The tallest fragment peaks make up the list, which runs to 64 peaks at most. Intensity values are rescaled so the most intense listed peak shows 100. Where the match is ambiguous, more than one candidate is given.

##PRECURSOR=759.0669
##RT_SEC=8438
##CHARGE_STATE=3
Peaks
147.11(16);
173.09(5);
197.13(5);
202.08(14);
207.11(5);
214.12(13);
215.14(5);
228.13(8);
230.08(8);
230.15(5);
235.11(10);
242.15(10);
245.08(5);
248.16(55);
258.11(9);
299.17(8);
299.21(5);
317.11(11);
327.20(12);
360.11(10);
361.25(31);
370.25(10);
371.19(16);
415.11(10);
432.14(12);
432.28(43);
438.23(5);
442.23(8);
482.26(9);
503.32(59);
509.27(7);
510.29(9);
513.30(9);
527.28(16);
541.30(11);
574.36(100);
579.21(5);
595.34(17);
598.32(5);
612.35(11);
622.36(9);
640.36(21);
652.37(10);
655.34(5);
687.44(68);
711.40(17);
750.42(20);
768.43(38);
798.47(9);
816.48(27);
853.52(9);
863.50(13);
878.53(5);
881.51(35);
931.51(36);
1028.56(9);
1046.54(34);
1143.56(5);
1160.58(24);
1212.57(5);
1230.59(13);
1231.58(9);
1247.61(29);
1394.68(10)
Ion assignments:
ion	m/z
y1	147.11
y2	248.16
y3	361.25
y4	432.28
y5	503.32
y6	574.36
y7	687.44
y8	816.48
y9	931.51
y10	1046.54
y11	1160.58
y12	1247.61
y13	1394.68
b4	327.20
b6	527.28
b7	640.36
b8	711.40
b9	768.43
b10	881.51
y2-H2O	230.15
y8-H2O	798.47
y11-NH3	1143.56
y12-NH3	1230.59
b6-H2O	509.27
b7-H2O	622.36
b9-H2O	750.42
b10-H2O	863.50
a4	299.21
a10	853.52
int(LT-H2O)	197.13
int(SN)	202.08
int(FS-CO)	207.11
int(AAA)	214.12
int(LT)	215.14
int(GLG)	228.13
int(ND)	230.08
int(FS)	235.11
int(LGA)	242.15
int(DE)	245.08
int(GAE)	258.11
int(GLGA)	299.17
int(SND)	317.11
int(DDE)	360.11
int(LGAE)	371.19
int(SNDD)	432.14
Suggested sequence: VGLGAEIAGLFSNDDELAAALTK
Confidence: firm, 98%
Other possibilities: nothing close
Mods: none; Calculated monoisotopic mass: 2274.1743 Da; Error: +2.0 ppm; Backbone bonds with an ion: 18 of 22; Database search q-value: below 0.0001; Species: Bdellovibrio bacteriovorus; Order not fixed by the main ion series: V1-G4, A5-E6

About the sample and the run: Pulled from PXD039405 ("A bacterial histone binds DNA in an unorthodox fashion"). Conditions of this sample: organism: Bdellovibrio bacteriovorus; material: cells; extract: whole cell extract; method: Q Exactive, HCD, 120 min gradient. The peptides come from proteins digested with trypsin. Method used for fragmentation: HCD.